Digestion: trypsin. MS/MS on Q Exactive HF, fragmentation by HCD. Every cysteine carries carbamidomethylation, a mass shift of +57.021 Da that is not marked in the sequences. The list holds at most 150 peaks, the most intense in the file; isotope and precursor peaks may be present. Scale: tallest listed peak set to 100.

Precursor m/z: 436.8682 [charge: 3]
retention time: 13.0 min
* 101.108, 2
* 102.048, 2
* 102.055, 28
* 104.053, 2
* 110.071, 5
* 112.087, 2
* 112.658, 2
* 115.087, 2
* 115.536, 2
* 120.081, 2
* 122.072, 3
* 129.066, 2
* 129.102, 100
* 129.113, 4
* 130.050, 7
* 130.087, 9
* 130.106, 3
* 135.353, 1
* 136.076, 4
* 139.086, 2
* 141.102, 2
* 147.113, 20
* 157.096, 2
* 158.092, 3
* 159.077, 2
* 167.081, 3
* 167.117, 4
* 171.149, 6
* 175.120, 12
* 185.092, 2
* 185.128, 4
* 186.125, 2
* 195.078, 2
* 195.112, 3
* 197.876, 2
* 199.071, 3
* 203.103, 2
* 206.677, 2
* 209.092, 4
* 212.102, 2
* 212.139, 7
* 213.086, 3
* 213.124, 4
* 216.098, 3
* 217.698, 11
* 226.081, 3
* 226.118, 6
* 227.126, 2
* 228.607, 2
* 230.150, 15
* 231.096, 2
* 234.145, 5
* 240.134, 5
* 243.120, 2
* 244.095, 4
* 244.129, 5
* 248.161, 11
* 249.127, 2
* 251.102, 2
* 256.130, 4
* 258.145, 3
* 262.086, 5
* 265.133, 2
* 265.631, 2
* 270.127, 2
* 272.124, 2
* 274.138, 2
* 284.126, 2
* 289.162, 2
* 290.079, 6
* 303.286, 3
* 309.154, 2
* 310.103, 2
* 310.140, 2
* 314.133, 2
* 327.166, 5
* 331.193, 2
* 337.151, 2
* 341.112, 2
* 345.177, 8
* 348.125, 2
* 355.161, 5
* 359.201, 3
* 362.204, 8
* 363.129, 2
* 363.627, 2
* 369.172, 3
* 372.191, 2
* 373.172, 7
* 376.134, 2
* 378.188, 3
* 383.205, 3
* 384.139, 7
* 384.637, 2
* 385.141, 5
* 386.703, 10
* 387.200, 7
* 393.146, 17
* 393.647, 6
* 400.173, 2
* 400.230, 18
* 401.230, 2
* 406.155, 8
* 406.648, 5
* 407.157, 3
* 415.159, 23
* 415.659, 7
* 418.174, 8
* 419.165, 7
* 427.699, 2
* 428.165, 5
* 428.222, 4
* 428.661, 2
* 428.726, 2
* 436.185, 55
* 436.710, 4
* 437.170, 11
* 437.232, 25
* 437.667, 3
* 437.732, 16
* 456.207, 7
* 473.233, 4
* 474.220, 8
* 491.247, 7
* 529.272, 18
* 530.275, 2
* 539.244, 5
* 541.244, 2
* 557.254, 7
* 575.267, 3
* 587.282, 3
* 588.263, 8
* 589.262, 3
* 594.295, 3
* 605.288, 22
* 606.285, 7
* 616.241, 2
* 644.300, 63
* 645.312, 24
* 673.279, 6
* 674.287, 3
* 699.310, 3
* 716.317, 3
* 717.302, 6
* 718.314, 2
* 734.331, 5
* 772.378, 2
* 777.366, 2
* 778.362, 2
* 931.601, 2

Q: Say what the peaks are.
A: {"101.108": "imm. K", "102.055": "imm. E", "129.102": "y1-H2O", "130.087": "y1-NH3", "147.113": "y1", "226.118": "b2-H2O", "228.607": "b4-H2O++", "230.150": "y2-H2O", "244.129": "b2", "248.161": "y2", "345.177": "a3", "355.161": "b3-H2O", "362.204": "y3", "373.172": "b3", "456.207": "b4-H2O", "473.233": "y4-H2O", "474.220": "b4", "491.247": "y4", "557.254": "b5-H2O", "575.267": "b5", "587.282": "y5-H2O", "588.263": "y5-NH3", "589.262": "y5-NH3 isotope", "605.288": "y5", "716.317": "y6-H2O", "717.302": "y6-NH3", "734.331": "y6"}

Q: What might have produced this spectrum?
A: DKETTENENTK
Conf.: very strong
Runners-up: none found